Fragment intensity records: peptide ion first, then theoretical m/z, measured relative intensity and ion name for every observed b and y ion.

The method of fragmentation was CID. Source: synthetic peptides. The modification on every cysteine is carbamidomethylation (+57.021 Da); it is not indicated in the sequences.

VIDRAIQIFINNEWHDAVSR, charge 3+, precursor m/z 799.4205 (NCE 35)
(242.648 7.5) "b4^2"
(262.151 10.0) "y2"
(274.145 2.5) "y5^2"
(278.166 2.5) "b5^2"
(328.187 5.0) "b3"
(342.675 15.0) "y6^2"
(361.219 2.5) "y3"
(398.737 15.0) "b7^2"
(432.257 45.0) "y4"
(435.714 20.0) "y7^2"
(455.279 15.0) "b8^2"
(484.288 12.5) "b4"
(500.236 10.0) "y8^2"
(528.814 20.0) "b9^2"
(547.283 65.0) "y5"
(555.325 22.5) "b5"
(557.257 15.0) "y9^2"
(585.356 15.0) "b10^2"
(614.279 45.0) "y10^2"
(668.409 70.0) "b6"
(670.821 25.0) "y11^2"
(684.342 100.0) "y6"
(699.399 27.5) "b12^2"
(744.355 32.5) "y12^2"
(763.920 72.5) "b13^2"
(856.960 22.5) "b14^2"
(864.926 10.0) "y14^2"
(870.422 80.0) "y7"
(909.552 87.5) "b8"
(921.468 80.0) "y15^2"
(925.489 65.0) "b15^2"
(956.987 12.5) "y16^2"
(983.003 42.5) "b16^2"
(999.464 30.0) "y8"
(1018.521 40.0) "b17^2"
(1035.037 15.0) "y17^2"
(1056.620 62.5) "b9"
(1068.055 40.0) "b18^2"
(1092.551 22.5) "y18^2"
(1111.571 15.0) "b19^2"
(1113.507 40.0) "y9"
(1149.093 10.0) "y19^2"
(1169.704 42.5) "b10"
(1227.550 55.0) "y10"
(1283.747 20.0) "b11"
(1340.634 22.5) "y11"
(1397.790 12.5) "b12"
(1487.703 5.0) "y12"
(1526.833 15.0) "b13"
(1712.912 7.5) "b14"

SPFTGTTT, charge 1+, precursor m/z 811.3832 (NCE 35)
(332.160 17.7) "b3"
(433.208 41.2) "b4"
(480.230 58.8) "y5"
(490.230 47.1) "b5"
(591.277 100.0) "b6"
(627.298 41.2) "y6"
(692.325 78.4) "b7"
(724.351 11.8) "y7"

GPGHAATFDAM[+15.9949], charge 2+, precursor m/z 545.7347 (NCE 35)
(166.053 20.5) "y1"
(237.090 24.1) "y2"
(349.162 10.8) "b4"
(352.117 14.5) "y3"
(420.199 10.8) "b5"
(427.693 6.0) "b9^2"
(463.212 68.7) "b10^2"
(491.236 30.1) "b6"
(499.186 33.7) "y4"
(517.224 10.8) "y10^2"
(592.284 38.5) "b7"
(600.233 18.1) "y5"
(671.271 6.0) "y6"
(739.352 47.0) "b8"
(742.308 12.0) "y7"
(854.379 78.3) "b9"
(925.416 100.0) "b10"